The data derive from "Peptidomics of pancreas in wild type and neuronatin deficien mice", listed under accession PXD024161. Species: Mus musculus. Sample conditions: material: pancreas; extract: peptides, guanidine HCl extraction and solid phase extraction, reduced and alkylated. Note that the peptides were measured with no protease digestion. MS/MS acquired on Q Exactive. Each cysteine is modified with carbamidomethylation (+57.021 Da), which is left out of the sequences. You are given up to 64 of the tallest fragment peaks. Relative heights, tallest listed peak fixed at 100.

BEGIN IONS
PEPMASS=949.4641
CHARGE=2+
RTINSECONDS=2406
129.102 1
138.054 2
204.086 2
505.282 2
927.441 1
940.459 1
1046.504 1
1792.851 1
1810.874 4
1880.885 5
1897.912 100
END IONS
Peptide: GAITNTNYGICLDSRRS
ID confidence: 60%
Other candidates: anything else (40%)
Measured neutral mass: 1896.914 Da
Fragment ions: 1897.912 -> parent, 505.282 -> y4, 940.459 -> parent-H2O 2+, 1046.504 -> y9-NH3, 1792.851 -> b16